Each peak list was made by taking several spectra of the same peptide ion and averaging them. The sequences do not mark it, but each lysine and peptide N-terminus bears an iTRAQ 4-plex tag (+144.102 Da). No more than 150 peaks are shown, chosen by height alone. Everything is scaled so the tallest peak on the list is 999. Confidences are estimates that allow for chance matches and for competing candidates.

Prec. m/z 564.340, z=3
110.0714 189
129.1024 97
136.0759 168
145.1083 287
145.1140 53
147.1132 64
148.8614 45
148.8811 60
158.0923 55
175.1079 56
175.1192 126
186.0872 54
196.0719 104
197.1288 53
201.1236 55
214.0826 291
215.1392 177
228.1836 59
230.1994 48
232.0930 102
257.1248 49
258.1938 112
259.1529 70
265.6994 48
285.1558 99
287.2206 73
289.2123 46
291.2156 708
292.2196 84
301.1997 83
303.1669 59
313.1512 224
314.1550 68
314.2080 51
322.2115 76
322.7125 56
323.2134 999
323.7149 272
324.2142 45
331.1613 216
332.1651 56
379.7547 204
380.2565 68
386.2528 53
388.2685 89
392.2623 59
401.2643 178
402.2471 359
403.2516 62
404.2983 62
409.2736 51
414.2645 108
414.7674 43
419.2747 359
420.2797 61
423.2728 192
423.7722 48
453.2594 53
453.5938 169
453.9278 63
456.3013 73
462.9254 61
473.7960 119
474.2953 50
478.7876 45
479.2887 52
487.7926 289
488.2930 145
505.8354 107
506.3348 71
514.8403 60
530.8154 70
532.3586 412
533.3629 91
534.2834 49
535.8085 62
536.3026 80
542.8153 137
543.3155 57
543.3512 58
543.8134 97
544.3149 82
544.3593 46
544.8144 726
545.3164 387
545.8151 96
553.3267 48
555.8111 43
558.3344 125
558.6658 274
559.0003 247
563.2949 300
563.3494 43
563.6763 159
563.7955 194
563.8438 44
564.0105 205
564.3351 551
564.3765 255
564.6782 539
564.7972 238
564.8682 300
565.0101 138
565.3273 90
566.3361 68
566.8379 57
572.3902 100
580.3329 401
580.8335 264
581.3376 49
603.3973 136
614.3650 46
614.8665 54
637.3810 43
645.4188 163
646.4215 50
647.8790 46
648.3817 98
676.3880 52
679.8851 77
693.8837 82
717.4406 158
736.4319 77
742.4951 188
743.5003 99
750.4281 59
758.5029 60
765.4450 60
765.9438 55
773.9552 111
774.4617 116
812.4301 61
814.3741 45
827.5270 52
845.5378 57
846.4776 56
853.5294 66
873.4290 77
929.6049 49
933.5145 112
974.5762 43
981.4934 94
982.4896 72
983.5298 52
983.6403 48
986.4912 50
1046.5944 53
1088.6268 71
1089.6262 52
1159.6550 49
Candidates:
1. LKDISENALQK (confidence 99%)
Explained intensity: 55% | Bonds covered: 10 of 10 | Stretches of unproven order: none
Annotation: b3^2 (323.2134), b7^2 (544.8144), y1 (291.2156), precursor^3 (564.3351), precursor^3 isotope (564.6782), y3 (532.3586), b8^2 (580.3329), b7^2 isotope (545.3164), y2 (419.2747), y2-17 (402.2471), b6^2 (487.7926), tag ion (145.1083), precursor-17^3 (558.6658), b3^2 isotope (323.7149), b8^2 isotope (580.8335), precursor-17^3 isotope (559.0003), b4^2 (379.7547), b5^2 (423.2728), y2-18 (401.2643), b3 (645.4188), y5 (717.4406), b6^2 isotope (488.2930), precursor^3 2nd isotope (565.0101), y4 (603.3973), precursor-18^3 (558.3344), b1 (258.1938), y7 (933.5145), b5-18^2 (414.2645), b7^2 2nd isotope (545.8151), y3 isotope (533.3629), y1 isotope (292.2196), b7-17^2 (536.3026), b7 (1088.6268), b4^2 isotope (380.2565), y2-17 isotope (403.2516), b7-18^2 (535.8085), y2 isotope (420.2797), b4 (758.5029), b5 (845.5378), y6 (846.4776), int(IS) (201.1236), int(NA-28) (158.0923), int(NA) (186.0872), y8 (1046.5944), b6-18^2 isotope (479.2887), b5-18 (827.5270), b7 isotope (1089.6262), b3-18^2 (314.2080), b3 isotope (646.4215), b8^2 2nd isotope (581.3376), b8 (1159.6550), b5^2 isotope (423.7722), a1 (230.1994), b2^2 (265.6994), b3^2 2nd isotope (324.2142), b6-18^2 (478.7876), b6 (974.5762), b5-18^2 isotope (414.7674)

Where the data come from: The sample analysed here came from Plasmodium falciparum. For these spectra the fragmentation method was HCD.